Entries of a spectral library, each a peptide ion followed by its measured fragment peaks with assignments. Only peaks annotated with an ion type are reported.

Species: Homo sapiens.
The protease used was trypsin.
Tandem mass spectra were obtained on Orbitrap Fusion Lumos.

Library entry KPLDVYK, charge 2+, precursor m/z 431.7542
129.101;63% [y1-H2O],
130.085;25% [y1-NH3],
136.074;18% [imm Y],
147.111;47% [y1],
310.174;23% [y2],
326.170;41% [int PLD],
367.706;18% [y6^2],
409.243;14% [y3],
423.241;17% [precursor-NH3^2],
425.238;29% [int PLDV],
437.237;6% [b4-NH3],
524.271;15% [y4],
553.332;10% [b5],
588.302;11% [int PLDVY],
637.354;17% [y5],
716.394;11% [b6],
717.383;6% [y6-NH3],
734.405;100% [y6]
Est. probability: 0.99

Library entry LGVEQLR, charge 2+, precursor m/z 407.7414
101.070;1% [imm Q],
102.054;6% [imm E],
143.117;7% [a2],
158.092;2% [y1-NH3],
171.112;13% [b2],
175.118;24% [y1],
201.123;4% [int VE-CO],
229.118;3% [int VE],
240.097;4% [int EQ-H2O],
258.106;2% [int EQ],
271.177;4% [y2-NH3],
288.202;7% [y2],
357.175;2% [int VEQ],
414.199;2% [int GVEQ],
416.260;20% [y3],
527.293;4% [y4-H2O],
545.303;49% [y4],
644.371;26% [y5],
684.371;4% [y6-NH3],
701.393;100% [y6]
Est. probability: 0.95

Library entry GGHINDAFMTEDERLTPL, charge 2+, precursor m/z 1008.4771
223.155;8% [int HI-CO],
224.114;8% [a3],
229.154;16% [y2],
234.098;17% [b3-H2O],
251.150;6% [int HI],
252.109;100% [b3],
330.202;2% [y3],
337.198;18% [a4],
347.182;2% [b4-H2O],
365.193;26% [b4],
479.236;10% [b5],
576.256;2% [b6-H2O],
577.238;7% [b6-NH3],
594.263;17% [b6],
599.389;7% [y5],
637.306;4% [a7],
647.289;3% [b7-H2O],
648.276;6% [b7-NH3],
665.300;14% [b7],
710.418;2% [y6-H2O],
728.430;34% [y6],
784.375;4% [a8],
787.344;3% [b14^2],
795.345;3% [b8-NH3],
812.368;12% [b8],
843.453;8% [y7],
885.395;4% [b16-H2O^2],
885.900;5% [b16-H2O^2 13C],
894.403;10% [b16^2],
943.416;8% [b9],
951.455;5% [y16^2],
972.501;7% [y8],
999.477;2% [precursor-H2O^2],
999.973;6% [precursor-NH3^2],
1044.459;2% [b10],
1073.546;21% [y9],
1204.586;26% [y10],
1288.525;4% [b12],
1351.653;29% [y11],
1422.690;29% [y12],
1537.717;18% [y13],
1633.739;3% [y14-H2O],
1634.747;7% [y14-NH3],
1651.759;47% [y14],
1764.845;17% [y15],
1787.802;2% [b16],
1788.795;3% [b16 13C]
Est. probability: 0.99

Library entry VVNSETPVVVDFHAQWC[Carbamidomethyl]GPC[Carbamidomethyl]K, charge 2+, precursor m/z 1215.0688
169.132;11% [int PV-CO],
171.148;17% [a2],
197.129;9% [int PV],
199.145;13% [b2],
202.081;11% [int NS],
296.197;11% [int PVV],
301.149;9% [int VNS],
313.186;26% [b3],
315.110;11% [int C[Carbamidomethyl]GP],
331.124;9% [int NSE],
395.263;11% [int PVVV],
430.191;14% [int VNSE],
461.216;27% [y4],
510.290;13% [int PVVVD],
613.287;13% [b6-NH3],
621.242;23% [y5],
630.304;18% [b6],
807.323;35% [y6],
900.418;37% [y15^2],
918.357;17% [y7-NH3],
935.388;18% [y7],
950.947;20% [y16^2],
1006.423;45% [y8],
1143.480;27% [y9],
1206.555;25% [precursor-NH3^2],
1290.537;38% [y10],
1405.568;55% [y11],
1504.636;49% [y12],
1603.692;34% [y13],
1702.777;12% [y14],
1799.832;100% [y15],
1900.875;17% [y16]
Est. probability: 0.99